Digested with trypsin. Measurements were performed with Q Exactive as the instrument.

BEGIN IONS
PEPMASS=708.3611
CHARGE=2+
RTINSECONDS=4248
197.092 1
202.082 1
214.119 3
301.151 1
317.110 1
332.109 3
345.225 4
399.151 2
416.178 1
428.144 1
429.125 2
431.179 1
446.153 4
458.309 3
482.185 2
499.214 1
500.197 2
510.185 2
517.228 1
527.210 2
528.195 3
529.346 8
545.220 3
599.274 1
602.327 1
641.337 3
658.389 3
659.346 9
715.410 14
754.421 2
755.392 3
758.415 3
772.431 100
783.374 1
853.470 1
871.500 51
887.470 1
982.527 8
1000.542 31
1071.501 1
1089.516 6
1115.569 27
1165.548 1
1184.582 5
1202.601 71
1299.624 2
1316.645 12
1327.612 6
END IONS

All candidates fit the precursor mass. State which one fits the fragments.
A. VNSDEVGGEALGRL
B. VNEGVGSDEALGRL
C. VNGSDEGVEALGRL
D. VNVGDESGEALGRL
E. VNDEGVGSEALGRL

Answer: A (VNSDEVGGEALGRL). Tally of matched b and y ions: 16 for A, 8 for B, 8 for C, 9 for D and 8 for E.

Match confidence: 99%
Fragment annotation: 197.092 -> b(2)-NH3 | 202.082 -> int NS | 214.119 -> b(2) | 301.151 -> b(3) | 317.110 -> int NSD | 332.109 -> int SDE | 345.225 -> y(3) | 399.151 -> b(4)-NH3 | 416.178 -> b(4) | 431.179 -> int SDEV | 446.153 -> int NSDE | 458.309 -> y(4) | 517.228 -> a(5) | 527.210 -> b(5)-H2O | 528.195 -> b(5)-NH3 | 529.346 -> y(5) | 545.220 -> b(5) | 658.389 -> y(6) | 715.410 -> y(7) | 754.421 -> y(8)-H2O | 772.431 -> y(8) | 871.500 -> y(9) | 982.527 -> y(10)-H2O | 1000.542 -> y(10) | 1071.501 -> b(11) | 1115.569 -> y(11) | 1184.582 -> y(12)-H2O | 1202.601 -> y(12) | 1299.624 -> y(13)-NH3 | 1316.645 -> y(13)